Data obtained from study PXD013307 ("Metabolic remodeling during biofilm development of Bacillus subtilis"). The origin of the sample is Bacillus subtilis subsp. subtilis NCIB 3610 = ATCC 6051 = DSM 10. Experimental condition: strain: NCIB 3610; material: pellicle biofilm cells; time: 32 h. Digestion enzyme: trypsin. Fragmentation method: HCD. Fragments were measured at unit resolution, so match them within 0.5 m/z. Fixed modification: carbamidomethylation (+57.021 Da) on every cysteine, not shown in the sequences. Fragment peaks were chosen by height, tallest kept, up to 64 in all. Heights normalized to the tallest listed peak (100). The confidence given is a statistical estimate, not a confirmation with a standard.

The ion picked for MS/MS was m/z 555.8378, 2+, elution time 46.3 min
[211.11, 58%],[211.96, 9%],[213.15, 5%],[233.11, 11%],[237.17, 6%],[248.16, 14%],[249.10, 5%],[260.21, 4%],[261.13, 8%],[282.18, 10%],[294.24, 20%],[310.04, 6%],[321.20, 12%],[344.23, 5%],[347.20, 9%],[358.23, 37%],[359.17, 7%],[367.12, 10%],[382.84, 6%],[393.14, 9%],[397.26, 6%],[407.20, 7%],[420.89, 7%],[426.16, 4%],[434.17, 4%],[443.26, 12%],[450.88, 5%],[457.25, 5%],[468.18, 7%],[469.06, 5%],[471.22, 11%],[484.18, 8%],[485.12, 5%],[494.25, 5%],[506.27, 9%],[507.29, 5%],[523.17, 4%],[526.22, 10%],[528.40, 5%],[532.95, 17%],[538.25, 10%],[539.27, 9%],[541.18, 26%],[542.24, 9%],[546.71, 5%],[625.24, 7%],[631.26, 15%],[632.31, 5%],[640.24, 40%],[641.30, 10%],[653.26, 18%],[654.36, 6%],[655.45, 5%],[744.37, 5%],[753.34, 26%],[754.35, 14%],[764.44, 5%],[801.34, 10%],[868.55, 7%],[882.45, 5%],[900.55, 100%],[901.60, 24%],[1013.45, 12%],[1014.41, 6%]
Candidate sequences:
1. PIFIVGHVTK: 99%
Error: +1.2 ppm
Intensity explained: 57%
Bond coverage: 8 of 9
Source protein: DNA repair protein RadA (radA, P37572)
Location: 211-220
Organism: Bacillus subtilis
Measured neutral mass: 1109.661 Da
Specificity: one end was not made by the enzyme
Fragment ions: 248.16: y2 | 347.20: y3 | 484.18: y4 | 541.18: y5 | 640.24: y6 | 753.34: y7 | 900.55: y8 | 450.88: y8(2+) | 1013.45: y9 | 211.11: b2 | 358.23: b3 | 471.22: b4 | 764.44: b7 | 523.17: y5-18 | 882.45: y8-18 | 443.26: a4 | 359.17: b3 iso1 | 542.24: y5 iso1 | 641.30: y6 iso1 | 754.35: y7 iso1 | 901.60: y8 iso1 | 1014.41: y9 iso1